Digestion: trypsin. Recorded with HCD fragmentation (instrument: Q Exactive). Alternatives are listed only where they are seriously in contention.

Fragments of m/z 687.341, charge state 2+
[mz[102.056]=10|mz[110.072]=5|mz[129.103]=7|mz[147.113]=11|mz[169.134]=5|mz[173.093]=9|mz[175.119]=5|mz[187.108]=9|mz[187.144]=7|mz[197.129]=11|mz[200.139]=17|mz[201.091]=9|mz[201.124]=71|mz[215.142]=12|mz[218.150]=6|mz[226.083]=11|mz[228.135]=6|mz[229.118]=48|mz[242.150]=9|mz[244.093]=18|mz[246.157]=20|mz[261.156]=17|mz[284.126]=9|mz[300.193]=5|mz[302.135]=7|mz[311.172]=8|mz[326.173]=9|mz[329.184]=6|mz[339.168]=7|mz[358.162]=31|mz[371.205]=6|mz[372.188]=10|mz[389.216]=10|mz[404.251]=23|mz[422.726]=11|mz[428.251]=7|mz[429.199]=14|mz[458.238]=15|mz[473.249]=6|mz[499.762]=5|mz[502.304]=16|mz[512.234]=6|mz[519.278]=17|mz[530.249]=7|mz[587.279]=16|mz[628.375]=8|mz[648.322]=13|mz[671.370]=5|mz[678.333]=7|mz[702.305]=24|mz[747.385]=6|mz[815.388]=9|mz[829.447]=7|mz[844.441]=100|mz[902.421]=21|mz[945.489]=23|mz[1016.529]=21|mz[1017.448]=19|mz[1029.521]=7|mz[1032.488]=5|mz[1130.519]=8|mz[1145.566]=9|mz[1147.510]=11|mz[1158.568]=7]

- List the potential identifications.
  DLEATPVEDSVAK, almost certain, 99%

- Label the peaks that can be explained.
  844.441 [y_8], 201.124 [a_2], 229.118 [b_2], 358.162 [b_3], 404.251 [y_4], 945.489 [y_9], 1016.529 [y_10], 519.278 [y_5], 200.139 [y_2-H2O], 429.199 [b_4], 648.322 [y_6], 197.129 [PV internal], 147.113 [y_1], 422.726 [y_8^2], 102.056 [immonium E], 1145.566 [y_11], 187.108 [SV internal], 284.126 [EAT-H2O internal], 173.093 [AT internal], 326.173 [PVE internal], 530.249 [b_5], 129.103 [y_1-H2O], 302.135 [EAT internal], 678.333 [parent-H2O^2], 747.385 [y_7], 512.234 [b_5-H2O], 473.249 [y_9^2], 218.150 [y_2], 169.134 [PV-CO internal], 300.193 [y_3-NH3], 499.762 [y_10-H2O^2]

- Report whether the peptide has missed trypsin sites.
  Zero missed sites.

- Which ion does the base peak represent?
  m/z 844.441 represents y_8, namely the last 8 residues (PVEDSVAK), charge 1+.

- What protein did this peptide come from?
  Coiled-coil-helix-coiled-coil-helix domain containing 4 (CHCHD4, A0A8V0ZPI7, Gallus gallus), residues 213 to 225.

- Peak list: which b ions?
  b2, b3, b4 and b5.